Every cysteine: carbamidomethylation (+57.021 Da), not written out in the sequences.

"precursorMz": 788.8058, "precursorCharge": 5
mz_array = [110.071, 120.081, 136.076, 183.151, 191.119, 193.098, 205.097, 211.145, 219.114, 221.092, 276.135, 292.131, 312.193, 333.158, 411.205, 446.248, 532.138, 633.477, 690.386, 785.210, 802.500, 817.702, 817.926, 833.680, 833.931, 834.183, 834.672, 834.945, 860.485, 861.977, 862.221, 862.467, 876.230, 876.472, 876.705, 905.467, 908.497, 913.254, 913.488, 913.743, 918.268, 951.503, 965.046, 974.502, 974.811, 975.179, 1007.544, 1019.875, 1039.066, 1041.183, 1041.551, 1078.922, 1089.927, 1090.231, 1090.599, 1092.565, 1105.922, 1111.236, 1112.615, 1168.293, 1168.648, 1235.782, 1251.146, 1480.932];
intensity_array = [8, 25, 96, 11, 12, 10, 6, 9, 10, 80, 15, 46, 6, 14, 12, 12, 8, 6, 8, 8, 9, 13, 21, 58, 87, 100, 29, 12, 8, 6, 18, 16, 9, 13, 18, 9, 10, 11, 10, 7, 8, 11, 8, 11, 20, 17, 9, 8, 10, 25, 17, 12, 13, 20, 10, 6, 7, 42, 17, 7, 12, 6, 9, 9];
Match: YGAFGLPITVAHVDGQTHM[Oxidation]LFGSDRMELLAHLLGEK (confidence 55%); else something else (confidence 45%)
Neutral mass: 3938.993 Da
Annotation: 110.071 imm. H | 120.081 imm. F | 136.076 imm. Y | 193.098 a(2) | 221.092 b(2) | 276.135 int GAF | 292.131 b(3) | 312.193 int PIT | 333.158 int GAFG | 785.210 p-H2O^5 | 834.945 y(15)++ | 974.502 y(26)+++ | 1041.183 y(28)+++ | 1090.599 b(11) | 1111.236 y(30)+++

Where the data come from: The origin of the sample is Homo sapiens. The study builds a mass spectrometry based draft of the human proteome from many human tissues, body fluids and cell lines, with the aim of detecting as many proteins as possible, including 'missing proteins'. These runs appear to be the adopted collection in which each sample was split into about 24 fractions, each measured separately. The digest was prepared with trypsin. Method used for fragmentation: HCD.